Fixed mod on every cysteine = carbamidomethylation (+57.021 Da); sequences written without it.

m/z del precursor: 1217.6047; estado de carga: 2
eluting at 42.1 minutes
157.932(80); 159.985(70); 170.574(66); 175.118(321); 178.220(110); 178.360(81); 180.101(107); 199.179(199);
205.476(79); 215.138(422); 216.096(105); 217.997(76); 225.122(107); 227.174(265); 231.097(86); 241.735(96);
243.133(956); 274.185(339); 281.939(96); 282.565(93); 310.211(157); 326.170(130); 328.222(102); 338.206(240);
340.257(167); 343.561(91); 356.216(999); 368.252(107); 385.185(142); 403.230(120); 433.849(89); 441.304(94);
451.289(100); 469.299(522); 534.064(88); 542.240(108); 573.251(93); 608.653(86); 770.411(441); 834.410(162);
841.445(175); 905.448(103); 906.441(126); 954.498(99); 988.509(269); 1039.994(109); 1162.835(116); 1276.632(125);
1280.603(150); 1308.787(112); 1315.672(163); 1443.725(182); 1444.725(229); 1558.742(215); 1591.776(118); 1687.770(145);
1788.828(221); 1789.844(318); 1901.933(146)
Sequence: EIILITEDQVNNFAGNM[Oxidation]LEVR
Match probability: 0.90
PTMs: oxidation on M17; Formula: C105H172N28O36S; Theoretical neutral mass: 2433.2210 Da; Bonds covered: 9 of 20; Protein: Uncharacterized protein containing a pentein-type domain-like protein (Fjoh_0365, A5FN09); Organism: Flavobacterium johnsoniae; Observed mass: 2433.195 Da
Peak annotations: 175.118 y1; 199.179 internal-II-CO; 215.138 a2; 225.122 b2-H2O; 227.174 internal-II; 231.097 internal-TE; 243.133 b2; 274.185 y2; 328.222 a3; 338.206 b3-H2O; 340.257 internal-IIL; 356.216 b3; 403.230 y3; 441.304 a4; 451.289 b4-H2O; 469.299 b4; 770.411 y7-CH4SO; 834.410 y7; 841.445 y8-CH4SO; 905.448 y8; 988.509 y9-CH4SO; 1039.994 y18^2; 1280.603 y11; 1315.672 y12-CH4SO; 1443.725 y13-CH4SO; 1444.725 y13-CH4SO 13C; 1901.933 y17-CH4SO

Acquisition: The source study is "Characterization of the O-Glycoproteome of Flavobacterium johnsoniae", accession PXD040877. Organism: Flavobacterium johnsoniae UW101. Sample details: strain: UW101; material: soluble fraction; extract: SDS-PAGE gel bands, trypsin digest. Enzymatic digestion was performed using trypsin. The peptides were measured on Orbitrap Fusion Lumos.